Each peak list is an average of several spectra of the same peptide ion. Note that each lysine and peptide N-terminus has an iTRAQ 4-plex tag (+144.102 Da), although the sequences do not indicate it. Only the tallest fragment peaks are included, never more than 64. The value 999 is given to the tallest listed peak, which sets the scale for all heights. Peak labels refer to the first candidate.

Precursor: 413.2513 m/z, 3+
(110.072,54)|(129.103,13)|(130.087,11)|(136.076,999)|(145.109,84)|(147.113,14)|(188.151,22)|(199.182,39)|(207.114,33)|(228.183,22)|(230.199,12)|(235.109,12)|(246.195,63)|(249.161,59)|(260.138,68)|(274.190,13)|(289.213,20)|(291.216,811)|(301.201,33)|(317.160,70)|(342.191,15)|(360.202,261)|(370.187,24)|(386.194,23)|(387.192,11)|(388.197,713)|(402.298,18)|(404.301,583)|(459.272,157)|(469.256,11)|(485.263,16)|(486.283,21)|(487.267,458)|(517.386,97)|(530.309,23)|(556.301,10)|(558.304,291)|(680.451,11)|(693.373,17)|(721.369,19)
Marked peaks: 291.216 y1+ +K, 404.301 y2+ +L, 517.386 y3+ +L, 680.451 y4+ +Y, 260.138 b1+ +D, 317.160 b2+ +G, 388.197 b3+ +A, 487.267 b4+ +V, 558.304 b5+ +A, 721.369 b6+ +Y, 274.190 y1-NH3+, 370.187 b3-H2O+, 469.256 b4-H2O+, 360.202 a3+, 459.272 a4+, 530.309 a5+, 693.373 a6+, 207.114 int(AY-CO), 235.109 int(AY), 136.076 Imm-Y, 145.109 tag ion
Proposed peptides:
  DGAVAYLLK, secure, 99%
Formula: C52[13C]6H96N12[15N]2O15
Theoretical neutral mass: 1236.7322 Da

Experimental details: Biological source: Plasmodium falciparum. Spectra were acquired by HCD fragmentation.